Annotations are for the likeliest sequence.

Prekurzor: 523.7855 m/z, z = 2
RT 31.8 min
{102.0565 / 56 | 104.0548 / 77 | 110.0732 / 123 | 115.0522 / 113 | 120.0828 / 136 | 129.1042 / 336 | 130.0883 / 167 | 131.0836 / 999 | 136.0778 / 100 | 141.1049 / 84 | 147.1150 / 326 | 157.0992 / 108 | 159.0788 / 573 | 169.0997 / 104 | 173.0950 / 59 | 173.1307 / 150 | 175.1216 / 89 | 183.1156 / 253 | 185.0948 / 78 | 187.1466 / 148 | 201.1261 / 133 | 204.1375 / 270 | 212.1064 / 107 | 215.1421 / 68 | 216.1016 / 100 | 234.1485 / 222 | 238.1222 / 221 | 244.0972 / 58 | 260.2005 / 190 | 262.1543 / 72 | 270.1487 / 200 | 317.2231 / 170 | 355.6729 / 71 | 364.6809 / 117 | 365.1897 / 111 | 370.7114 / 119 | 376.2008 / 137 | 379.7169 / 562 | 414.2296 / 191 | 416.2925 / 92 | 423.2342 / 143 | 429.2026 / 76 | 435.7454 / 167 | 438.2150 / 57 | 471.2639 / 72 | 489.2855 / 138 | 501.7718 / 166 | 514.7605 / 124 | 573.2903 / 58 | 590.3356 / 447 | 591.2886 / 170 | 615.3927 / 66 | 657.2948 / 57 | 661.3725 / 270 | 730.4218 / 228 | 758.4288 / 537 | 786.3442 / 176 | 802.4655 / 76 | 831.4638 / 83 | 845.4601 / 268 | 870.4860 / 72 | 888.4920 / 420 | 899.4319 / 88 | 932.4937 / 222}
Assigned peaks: {"147.1150": "y1", "204.1375": "y2", "317.2231": "y3", "416.2925": "y4", "615.3927": "y6", "730.4218": "y7", "831.4638": "y8", "888.4920": "y9", "159.0788": "b2", "216.1016": "b3", "129.1042": "y1-H2O", "130.0883": "y1-NH3", "870.4860": "y9-H2O", "435.7454": "y9-H2O^2+", "471.2639": "y10-H2O^2+", "131.0836": "a2"}
Peptide: SAGTS[Formyl]AQVLGK
ID confidence: 90%
Could also be: n/a
Modified residues: formylation on S5; Calculated mass: 1045.5404 Da; Precursor neutral mass: 1045.556 Da; Residues the ladder does not order: S1-A2, A6-Q7

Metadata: The sample: material: bacterial cells; medium: meat simulation medium; time: exponential growth phase. The digestion used trypsin. Spectra were acquired by HCD fragmentation; the instrument was Q Exactive HF-X.